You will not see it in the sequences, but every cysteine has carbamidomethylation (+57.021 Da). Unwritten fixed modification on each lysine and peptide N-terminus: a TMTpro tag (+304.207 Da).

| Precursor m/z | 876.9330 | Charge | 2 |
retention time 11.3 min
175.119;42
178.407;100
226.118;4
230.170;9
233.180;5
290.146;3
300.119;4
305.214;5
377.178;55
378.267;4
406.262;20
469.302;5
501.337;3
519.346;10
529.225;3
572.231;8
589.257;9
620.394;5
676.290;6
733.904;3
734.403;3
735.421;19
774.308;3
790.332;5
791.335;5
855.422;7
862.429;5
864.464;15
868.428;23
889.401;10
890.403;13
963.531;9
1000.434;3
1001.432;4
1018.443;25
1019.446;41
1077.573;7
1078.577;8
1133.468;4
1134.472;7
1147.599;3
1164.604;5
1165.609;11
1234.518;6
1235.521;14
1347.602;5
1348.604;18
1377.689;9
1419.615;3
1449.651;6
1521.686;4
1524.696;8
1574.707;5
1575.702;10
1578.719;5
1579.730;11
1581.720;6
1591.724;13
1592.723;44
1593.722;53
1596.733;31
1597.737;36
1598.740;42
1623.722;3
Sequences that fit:
1) TLTDEVNSPDSDR	0.99
Mods: only the fixed ones
Formula: C65[13C]7H118N18[15N]2O30
Mass error: +0.9 ppm
Matched intensity: 34%
Backbone bonds with an ion: 11 of 12
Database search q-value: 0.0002
Source protein: SWI/SNF complex subunit SMARCC2 (SMARCC2, Q8TAQ2)
Species: Homo sapiens
Neutral mass: 1751.851 Da
Order not fixed by the main ion series: P9-D10
Assignments: 175.119: y1, 290.146: y2, 300.119: SPD internal, 305.214: cleaved tag, 377.178: y3, 378.267: a1, 406.262: b1, 501.337: b2-H2O, 519.346: b2, 572.231: y5-NH3, 589.257: y5, 620.394: b3, 676.290: y6, 735.421: b4, 790.332: y7, 864.464: b5, 889.401: y8, 963.531: b6, 1000.434: y9-H2O, 1018.443: y9, 1077.573: b7, 1078.577: b7 isotope, 1133.468: y10, 1164.604: b8, 1234.518: y11, 1347.602: y12

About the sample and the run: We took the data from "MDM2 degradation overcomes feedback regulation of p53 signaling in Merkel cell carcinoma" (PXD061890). Sample source (organism): Homo sapiens. Proteins were digested with trypsin. Run on Orbitrap Fusion Lumos, fragmented with HCD.